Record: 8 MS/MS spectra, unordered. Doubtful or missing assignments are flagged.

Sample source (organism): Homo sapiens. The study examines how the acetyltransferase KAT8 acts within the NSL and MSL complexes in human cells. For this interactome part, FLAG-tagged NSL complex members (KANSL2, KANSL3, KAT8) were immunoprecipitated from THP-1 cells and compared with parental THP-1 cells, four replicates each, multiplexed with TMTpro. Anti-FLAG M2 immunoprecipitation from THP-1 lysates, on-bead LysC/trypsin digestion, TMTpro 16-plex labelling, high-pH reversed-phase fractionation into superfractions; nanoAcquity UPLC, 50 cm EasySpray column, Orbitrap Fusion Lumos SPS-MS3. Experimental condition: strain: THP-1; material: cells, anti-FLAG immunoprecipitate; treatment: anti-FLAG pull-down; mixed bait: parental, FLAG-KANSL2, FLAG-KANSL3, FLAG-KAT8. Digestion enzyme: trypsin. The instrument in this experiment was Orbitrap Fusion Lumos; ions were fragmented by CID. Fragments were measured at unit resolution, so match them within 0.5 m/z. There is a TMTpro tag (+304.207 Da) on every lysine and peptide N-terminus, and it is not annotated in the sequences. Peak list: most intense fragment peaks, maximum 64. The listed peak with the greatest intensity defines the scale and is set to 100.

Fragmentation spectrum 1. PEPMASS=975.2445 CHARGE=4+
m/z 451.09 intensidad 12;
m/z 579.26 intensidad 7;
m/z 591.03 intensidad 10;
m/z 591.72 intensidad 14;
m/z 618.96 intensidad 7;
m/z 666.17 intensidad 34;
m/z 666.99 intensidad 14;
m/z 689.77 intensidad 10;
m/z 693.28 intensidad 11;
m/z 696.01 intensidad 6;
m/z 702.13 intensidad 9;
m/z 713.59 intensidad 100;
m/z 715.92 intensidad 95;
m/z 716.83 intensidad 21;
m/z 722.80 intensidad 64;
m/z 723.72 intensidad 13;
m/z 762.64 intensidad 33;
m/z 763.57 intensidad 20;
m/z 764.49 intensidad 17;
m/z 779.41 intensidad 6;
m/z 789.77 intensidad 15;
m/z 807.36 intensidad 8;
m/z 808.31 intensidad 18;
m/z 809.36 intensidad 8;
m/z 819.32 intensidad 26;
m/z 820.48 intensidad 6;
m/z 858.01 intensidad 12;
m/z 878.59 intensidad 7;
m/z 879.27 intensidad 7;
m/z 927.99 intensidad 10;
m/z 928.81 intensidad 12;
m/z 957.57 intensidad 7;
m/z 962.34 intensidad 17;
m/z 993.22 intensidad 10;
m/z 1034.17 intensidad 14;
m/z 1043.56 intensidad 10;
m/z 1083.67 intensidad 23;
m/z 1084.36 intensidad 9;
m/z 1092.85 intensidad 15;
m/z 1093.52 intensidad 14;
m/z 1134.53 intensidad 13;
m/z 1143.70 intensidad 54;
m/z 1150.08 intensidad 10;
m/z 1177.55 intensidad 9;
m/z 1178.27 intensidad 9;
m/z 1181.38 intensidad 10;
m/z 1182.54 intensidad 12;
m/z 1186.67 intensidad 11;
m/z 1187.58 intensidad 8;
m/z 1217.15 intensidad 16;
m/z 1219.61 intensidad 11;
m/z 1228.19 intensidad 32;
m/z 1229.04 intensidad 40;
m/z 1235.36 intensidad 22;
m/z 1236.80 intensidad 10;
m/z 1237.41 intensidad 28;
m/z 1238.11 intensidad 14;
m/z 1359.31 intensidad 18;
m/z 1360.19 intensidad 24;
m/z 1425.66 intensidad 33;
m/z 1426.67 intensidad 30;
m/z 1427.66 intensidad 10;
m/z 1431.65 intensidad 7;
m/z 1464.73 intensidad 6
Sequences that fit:
#1 QHESTIESDVPIDVETVTSTPM(ox)PLYDNQK, near certain, 98%
Matched peaks: {"451.09": "y1", "579.26": "y2", "693.28": "y3", "808.31": "y4", "1425.66": "y9", "713.59": "y9 2+", "807.36": "y11 2+", "858.01": "y12 2+", "666.17": "b9 2+", "715.92": "b10 2+", "878.59": "b13 2+", "927.99": "b14 2+", "1092.85": "b17 2+", "1237.41": "b20 2+", "1359.31": "b22 2+", "1464.73": "b24 2+", "1034.17": "b16-H2O 2+", "1083.67": "b17-H2O 2+", "1228.19": "b20-H2O 2+", "1084.36": "y6 or b17-NH3 2+", "809.36": "y4 M+1", "1426.67": "y9 M+1"}

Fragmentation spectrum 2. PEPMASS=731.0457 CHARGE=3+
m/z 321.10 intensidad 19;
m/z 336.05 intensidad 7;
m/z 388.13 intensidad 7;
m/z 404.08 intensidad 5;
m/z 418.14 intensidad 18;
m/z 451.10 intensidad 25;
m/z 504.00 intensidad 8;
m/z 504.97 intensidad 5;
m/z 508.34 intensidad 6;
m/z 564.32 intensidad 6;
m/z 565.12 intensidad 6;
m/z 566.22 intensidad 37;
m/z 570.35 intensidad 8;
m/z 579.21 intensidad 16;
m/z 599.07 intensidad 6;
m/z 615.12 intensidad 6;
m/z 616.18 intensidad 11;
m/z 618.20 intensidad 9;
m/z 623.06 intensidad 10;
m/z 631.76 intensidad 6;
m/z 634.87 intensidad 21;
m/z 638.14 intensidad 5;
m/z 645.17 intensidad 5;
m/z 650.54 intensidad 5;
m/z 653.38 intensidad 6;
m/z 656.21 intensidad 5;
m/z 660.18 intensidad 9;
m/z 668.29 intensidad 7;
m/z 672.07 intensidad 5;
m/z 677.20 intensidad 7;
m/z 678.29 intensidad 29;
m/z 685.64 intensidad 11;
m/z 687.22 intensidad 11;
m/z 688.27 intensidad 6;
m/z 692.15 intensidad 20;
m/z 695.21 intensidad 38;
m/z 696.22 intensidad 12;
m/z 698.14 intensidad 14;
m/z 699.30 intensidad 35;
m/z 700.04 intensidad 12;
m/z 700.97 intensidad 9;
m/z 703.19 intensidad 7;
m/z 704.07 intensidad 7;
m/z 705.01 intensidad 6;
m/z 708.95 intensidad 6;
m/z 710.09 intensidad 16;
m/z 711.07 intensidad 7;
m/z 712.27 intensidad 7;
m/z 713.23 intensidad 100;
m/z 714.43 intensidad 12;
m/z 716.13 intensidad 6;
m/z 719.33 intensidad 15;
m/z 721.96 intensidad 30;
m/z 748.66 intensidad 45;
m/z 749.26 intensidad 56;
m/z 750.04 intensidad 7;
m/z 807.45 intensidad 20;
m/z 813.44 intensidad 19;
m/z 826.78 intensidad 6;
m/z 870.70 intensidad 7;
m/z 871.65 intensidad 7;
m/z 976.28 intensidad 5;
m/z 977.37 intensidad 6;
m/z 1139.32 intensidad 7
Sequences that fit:
#1 VLQSDEYEEVEDK, near certain, 99%
Matched peaks: {"451.10": "y1", "566.22": "y2", "695.21": "y3", "404.08": "b1", "645.17": "b3", "976.28": "b6", "1139.32": "b7", "570.35": "b7 2+", "634.87": "b8 2+", "699.30": "b9 2+", "749.26": "b10 2+", "813.44": "b11 2+", "677.20": "y3-H2O", "678.29": "y3-NH3", "696.22": "y3 M+1"}

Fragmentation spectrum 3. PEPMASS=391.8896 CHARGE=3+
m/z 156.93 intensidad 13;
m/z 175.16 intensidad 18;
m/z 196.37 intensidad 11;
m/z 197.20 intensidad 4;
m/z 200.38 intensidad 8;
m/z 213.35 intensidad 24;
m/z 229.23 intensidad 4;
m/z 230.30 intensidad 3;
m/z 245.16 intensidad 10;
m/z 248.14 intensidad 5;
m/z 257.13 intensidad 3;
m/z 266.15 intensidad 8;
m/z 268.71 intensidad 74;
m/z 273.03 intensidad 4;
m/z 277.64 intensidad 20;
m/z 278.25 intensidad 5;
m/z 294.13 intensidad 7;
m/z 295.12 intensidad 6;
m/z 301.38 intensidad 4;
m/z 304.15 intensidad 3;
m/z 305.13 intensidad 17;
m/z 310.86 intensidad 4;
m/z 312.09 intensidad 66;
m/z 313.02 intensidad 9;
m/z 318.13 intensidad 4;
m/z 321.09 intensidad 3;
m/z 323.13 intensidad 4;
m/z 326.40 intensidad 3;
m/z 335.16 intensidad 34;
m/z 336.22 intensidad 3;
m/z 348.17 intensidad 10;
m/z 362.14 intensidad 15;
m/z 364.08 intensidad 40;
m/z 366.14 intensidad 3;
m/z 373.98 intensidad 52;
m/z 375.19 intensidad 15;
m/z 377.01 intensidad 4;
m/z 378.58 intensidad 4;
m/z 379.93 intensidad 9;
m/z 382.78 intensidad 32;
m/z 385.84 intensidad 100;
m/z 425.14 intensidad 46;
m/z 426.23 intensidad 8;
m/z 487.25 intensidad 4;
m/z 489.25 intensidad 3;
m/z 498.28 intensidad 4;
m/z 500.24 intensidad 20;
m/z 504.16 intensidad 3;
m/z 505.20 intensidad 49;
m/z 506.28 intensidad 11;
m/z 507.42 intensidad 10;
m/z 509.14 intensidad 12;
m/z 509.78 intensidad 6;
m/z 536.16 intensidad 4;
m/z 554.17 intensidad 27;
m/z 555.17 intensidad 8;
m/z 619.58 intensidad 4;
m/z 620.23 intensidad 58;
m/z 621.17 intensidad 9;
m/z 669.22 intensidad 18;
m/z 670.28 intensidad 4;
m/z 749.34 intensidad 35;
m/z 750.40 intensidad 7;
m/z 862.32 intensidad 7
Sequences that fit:
#1 SIDELHR, toss-up, 55%
#2 SIEDLHR, long shot, 10%
#3 SLEDIHR, long shot, 10%
Matched peaks under the best match: {"175.16": "y1", "312.09": "y2", "425.14": "y3", "554.17": "y4", "277.64": "y4 2+", "669.22": "y5", "335.16": "y5 2+", "505.20": "b2", "620.23": "b3", "749.34": "b4", "862.32": "b5", "500.24": "b6 2+", "536.16": "y4-H2O", "268.71": "y4-H2O 2+", "382.78": "y6-H2O 2+", "487.25": "b2-H2O", "366.14": "b4-H2O 2+", "364.08": "a1", "156.93": "y1-H2O or y2 2+", "385.84": "p-H2O 3+", "426.23": "y3 M+1", "506.28": "b2 M+1", "555.17": "y4 M+1", "621.17": "b3 M+1", "670.28": "y5 M+1", "750.40": "b4 M+1"}

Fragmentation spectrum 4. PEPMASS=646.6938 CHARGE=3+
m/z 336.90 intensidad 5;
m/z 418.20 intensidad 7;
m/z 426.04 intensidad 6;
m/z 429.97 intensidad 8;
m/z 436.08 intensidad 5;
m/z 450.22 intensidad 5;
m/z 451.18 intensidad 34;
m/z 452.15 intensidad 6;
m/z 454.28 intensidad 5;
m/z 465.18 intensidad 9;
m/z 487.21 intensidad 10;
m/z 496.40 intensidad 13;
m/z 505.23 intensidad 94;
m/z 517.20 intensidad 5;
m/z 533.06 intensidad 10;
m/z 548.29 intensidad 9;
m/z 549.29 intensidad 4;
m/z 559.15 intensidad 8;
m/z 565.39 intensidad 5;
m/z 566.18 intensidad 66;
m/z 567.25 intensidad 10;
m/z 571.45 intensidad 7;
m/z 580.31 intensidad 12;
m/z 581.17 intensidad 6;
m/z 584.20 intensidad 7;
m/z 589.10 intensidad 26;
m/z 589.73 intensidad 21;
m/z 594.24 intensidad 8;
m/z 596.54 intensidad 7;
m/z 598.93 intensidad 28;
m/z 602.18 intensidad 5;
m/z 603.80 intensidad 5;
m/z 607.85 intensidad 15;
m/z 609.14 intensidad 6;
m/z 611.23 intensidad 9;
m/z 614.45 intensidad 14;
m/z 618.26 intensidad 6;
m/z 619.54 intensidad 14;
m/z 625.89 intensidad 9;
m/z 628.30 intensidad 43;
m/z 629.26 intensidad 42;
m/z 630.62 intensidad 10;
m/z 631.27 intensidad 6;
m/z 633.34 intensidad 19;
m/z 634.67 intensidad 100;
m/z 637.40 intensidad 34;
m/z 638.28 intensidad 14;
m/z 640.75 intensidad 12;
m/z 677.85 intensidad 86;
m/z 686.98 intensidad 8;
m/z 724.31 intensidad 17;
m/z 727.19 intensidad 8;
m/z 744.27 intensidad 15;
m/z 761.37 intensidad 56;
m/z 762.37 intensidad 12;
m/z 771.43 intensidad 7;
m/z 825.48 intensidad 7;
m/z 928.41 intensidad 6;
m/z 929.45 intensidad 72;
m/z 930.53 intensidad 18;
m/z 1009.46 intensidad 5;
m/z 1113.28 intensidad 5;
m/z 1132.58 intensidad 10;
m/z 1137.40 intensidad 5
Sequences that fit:
#1 IEDVPAPSTSADK, near certain, 99%
Matched peaks: {"451.18": "y1", "566.18": "y2", "637.40": "y3", "724.31": "y4", "825.48": "y5", "1009.46": "y7", "505.23": "y7 2+", "589.10": "y9 2+", "418.20": "b1", "761.37": "b4", "929.45": "b6", "465.18": "b6 2+", "607.85": "b9 2+", "686.98": "b11 2+", "744.27": "b12 2+", "496.40": "y7-H2O 2+", "580.31": "y9-H2O 2+", "598.93": "b9-H2O 2+", "677.85": "b11-H2O 2+", "548.29": "y2-H2O or b8-H2O 2+", "640.75": "p-H2O 3+", "452.15": "y1 M+1", "567.25": "y2 M+1", "638.28": "y3 M+1", "762.37": "b4 M+1", "930.53": "b6 M+1"}

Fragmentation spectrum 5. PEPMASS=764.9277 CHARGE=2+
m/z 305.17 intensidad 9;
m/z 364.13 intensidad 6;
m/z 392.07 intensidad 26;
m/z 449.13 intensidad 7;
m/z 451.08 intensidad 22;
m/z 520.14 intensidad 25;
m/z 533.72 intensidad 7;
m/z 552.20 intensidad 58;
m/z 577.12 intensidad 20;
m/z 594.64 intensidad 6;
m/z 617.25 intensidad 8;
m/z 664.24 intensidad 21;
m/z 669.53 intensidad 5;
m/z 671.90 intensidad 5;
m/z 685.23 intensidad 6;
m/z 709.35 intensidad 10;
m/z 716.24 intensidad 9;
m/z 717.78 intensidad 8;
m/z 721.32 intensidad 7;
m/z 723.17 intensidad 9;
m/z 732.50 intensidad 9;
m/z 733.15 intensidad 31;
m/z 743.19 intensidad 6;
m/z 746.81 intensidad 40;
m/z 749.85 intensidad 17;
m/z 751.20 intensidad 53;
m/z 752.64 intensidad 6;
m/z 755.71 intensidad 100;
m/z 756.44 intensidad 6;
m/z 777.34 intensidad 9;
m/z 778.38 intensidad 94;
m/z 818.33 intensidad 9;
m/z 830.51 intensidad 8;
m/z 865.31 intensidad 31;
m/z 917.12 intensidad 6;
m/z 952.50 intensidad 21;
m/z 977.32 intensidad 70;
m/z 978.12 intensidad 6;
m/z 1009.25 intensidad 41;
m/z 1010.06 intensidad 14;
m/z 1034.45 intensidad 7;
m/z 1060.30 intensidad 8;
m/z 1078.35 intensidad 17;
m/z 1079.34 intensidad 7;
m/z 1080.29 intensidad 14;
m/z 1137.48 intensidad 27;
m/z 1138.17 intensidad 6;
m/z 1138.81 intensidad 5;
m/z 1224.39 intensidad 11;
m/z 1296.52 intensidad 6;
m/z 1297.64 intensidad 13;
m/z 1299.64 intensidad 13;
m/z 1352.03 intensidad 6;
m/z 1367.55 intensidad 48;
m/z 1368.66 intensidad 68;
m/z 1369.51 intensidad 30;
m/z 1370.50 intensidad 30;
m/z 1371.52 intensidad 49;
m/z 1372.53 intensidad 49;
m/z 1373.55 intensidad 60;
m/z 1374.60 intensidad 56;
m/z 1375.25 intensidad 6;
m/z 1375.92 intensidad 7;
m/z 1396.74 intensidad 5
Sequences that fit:
#1 SGAGSSPETK, near certain, 99%
Matched peaks: {"451.08": "y1", "552.20": "y2", "778.38": "y4", "865.31": "y5", "952.50": "y6", "1009.25": "y7", "1080.29": "y8", "1137.48": "y9", "392.07": "b1", "449.13": "b2", "520.14": "b3", "577.12": "b4", "664.24": "b5", "751.20": "b6", "977.32": "b8", "1078.35": "b9", "733.15": "b6-H2O", "1060.30": "b9-H2O", "364.13": "a1", "755.71": "p-H2O 2+", "1010.06": "y7 M+1", "1079.34": "b9 M+1"}

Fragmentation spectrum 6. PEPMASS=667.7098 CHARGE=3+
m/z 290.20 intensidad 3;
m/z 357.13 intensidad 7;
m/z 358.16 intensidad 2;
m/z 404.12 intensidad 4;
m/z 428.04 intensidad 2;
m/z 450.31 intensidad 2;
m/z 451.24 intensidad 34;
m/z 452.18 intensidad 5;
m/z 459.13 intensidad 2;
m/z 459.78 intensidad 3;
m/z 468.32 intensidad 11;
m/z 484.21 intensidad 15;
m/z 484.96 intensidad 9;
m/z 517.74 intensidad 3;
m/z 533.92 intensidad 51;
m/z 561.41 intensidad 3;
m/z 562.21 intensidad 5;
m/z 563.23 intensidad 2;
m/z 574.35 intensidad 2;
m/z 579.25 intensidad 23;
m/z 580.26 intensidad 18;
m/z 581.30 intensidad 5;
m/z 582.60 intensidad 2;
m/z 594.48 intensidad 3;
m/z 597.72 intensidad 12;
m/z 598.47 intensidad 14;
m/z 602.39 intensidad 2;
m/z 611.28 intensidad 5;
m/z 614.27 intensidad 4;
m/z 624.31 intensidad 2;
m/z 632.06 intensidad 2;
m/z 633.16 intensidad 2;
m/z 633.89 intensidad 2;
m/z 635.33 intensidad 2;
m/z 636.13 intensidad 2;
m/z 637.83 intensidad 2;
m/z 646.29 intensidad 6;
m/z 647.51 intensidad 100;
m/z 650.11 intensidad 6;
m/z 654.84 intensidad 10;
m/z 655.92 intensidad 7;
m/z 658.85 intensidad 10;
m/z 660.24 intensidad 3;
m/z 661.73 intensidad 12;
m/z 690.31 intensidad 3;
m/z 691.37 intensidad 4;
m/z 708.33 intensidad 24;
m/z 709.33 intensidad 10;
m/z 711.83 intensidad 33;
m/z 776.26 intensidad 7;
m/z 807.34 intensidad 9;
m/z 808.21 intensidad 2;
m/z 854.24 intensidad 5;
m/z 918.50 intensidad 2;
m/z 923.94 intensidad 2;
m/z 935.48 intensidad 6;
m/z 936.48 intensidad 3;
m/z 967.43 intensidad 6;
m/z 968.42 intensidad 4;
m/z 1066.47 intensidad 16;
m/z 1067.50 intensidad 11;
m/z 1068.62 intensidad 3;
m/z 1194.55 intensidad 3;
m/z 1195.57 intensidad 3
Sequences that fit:
#1 EEYQLVQVEQK, near certain, 99%
Matched peaks: {"451.24": "y1", "579.25": "y2", "290.20": "y2 2+", "708.33": "y3", "807.34": "y4", "404.12": "y4 2+", "935.48": "y5", "468.32": "y5 2+", "517.74": "y6 2+", "563.23": "b2", "854.24": "b4", "967.43": "b5", "484.21": "b5 2+", "1066.47": "b6", "533.92": "b6 2+", "1194.55": "b7", "597.72": "b7 2+", "647.51": "b8 2+", "711.83": "b9 2+", "690.31": "y3-H2O", "691.37": "y3-NH3", "661.73": "p-H2O 3+", "452.18": "y1 M+1", "709.33": "y3 M+1", "808.21": "y4 M+1", "936.48": "y5 M+1", "968.42": "b5 M+1", "1067.50": "b6 M+1"}

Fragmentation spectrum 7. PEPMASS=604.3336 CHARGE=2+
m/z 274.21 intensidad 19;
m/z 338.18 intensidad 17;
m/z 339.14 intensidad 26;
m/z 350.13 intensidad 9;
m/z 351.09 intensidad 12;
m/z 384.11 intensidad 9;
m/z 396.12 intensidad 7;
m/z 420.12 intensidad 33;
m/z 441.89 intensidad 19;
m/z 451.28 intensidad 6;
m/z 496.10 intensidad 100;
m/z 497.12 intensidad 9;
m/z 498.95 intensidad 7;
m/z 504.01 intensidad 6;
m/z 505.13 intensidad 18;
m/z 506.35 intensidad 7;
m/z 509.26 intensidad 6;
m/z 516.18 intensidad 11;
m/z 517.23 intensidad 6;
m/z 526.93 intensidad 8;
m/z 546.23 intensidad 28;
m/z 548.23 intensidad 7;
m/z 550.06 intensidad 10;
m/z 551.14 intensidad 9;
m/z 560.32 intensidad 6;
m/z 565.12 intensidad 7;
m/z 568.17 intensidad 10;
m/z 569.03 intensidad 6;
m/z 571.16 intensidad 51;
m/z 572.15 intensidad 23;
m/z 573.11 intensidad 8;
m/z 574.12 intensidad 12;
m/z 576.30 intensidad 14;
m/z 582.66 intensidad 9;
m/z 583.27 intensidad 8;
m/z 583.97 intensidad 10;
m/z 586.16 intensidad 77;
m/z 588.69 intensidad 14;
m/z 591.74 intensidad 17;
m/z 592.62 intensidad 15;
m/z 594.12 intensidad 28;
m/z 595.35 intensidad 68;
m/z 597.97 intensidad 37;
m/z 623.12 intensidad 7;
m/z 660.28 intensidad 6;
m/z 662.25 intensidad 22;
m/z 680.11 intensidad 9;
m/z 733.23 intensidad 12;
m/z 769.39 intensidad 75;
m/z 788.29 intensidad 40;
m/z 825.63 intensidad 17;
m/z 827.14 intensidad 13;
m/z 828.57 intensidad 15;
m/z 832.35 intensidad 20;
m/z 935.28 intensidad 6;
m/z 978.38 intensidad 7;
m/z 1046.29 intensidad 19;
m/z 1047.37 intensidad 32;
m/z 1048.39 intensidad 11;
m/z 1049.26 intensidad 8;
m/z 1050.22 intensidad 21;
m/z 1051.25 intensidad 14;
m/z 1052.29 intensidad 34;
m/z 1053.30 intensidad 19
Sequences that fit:
#1 GWGGAGRSR, toss-up, 55%
Matched peaks: {"546.23": "y5", "660.28": "y7", "548.23": "b2", "662.25": "b4", "733.23": "b5", "595.35": "p-H2O 2+"}

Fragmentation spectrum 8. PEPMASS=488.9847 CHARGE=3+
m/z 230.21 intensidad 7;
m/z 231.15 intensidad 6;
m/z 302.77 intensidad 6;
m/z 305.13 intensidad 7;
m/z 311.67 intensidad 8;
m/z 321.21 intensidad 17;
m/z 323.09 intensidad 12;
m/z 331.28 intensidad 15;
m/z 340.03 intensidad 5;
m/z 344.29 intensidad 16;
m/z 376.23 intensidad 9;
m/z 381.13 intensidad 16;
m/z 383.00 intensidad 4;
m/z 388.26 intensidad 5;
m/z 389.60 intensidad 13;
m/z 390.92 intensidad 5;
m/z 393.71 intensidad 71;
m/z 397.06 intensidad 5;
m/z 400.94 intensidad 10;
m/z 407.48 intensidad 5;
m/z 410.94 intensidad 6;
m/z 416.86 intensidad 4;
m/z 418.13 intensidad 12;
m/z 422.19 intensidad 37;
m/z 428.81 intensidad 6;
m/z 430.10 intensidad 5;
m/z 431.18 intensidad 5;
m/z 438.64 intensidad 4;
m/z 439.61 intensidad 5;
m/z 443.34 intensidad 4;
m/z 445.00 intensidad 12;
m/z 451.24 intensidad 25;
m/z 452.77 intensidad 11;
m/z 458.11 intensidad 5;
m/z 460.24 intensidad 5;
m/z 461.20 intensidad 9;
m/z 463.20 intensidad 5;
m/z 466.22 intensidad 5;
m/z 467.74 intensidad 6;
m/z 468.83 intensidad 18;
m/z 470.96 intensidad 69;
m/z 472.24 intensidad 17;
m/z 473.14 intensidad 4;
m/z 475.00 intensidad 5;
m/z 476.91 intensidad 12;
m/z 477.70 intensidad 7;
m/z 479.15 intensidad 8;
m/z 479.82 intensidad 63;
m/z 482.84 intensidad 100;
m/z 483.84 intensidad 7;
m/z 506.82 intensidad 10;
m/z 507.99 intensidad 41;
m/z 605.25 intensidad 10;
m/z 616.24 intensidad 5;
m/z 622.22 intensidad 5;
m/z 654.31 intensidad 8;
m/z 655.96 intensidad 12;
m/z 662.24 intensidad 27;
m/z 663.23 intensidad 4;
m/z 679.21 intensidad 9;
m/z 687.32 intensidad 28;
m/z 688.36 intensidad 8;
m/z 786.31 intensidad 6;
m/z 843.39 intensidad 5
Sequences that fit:
#1 VLVAVGNGK, near certain, 99%
Matched peaks: {"451.24": "y1", "622.22": "y3", "679.21": "y4", "389.60": "y5 2+", "616.24": "b3", "687.32": "b4", "344.29": "b4 2+", "786.31": "b5", "393.71": "b5 2+", "843.39": "b6", "422.19": "b6 2+", "605.25": "y3-NH3", "662.24": "y4-NH3", "376.23": "a1", "507.99": "b8 2+ or y2", "482.84": "p-H2O 3+", "663.23": "y4-NH3 M+1", "688.36": "b4 M+1"}